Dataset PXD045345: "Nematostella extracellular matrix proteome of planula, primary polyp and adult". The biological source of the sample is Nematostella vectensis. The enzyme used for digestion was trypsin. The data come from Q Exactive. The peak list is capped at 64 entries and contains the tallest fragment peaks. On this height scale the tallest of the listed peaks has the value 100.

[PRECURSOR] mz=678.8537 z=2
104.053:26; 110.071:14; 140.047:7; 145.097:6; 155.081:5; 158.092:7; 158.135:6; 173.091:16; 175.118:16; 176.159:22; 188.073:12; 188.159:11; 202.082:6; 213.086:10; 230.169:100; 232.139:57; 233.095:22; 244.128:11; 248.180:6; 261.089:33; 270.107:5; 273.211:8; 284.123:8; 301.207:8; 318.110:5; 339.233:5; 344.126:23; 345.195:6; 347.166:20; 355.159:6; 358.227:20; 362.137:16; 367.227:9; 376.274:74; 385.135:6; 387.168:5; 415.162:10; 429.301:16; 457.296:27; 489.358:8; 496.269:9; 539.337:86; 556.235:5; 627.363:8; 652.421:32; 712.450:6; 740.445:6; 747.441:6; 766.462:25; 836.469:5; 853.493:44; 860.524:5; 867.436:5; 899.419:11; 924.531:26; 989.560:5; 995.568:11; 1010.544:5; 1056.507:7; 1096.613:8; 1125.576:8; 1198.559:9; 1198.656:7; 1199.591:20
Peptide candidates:
- METAASNLYK[TMT6plex] [almost certain]
Modifications: a TMT 6/10/11-plex tag on K10
Mass error: -2.2 ppm
Bonds covered: 8 of 9
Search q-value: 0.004
Species: Nematostella vectensis
Neutral mass: 1355.693 Da
Order taken from the database: M1-E2
Peaks accounted for:
tag ion	230.169
y2+	539.337
y1+	376.274
y5+	853.493
b2+	261.089
y3+	652.421
M immonium	104.053
y6+	924.531
y4+	766.462
b3-H2O+	344.126
a2+	233.095
internal-TA	173.091
b3+	362.137
y7+	995.568
internal-TAA	244.128
b4-H2O+	415.162
y8+	1096.613
internal-TA-CO	145.097
internal-SN	202.082
internal-TA-H2O	155.081
y5-NH3+	836.469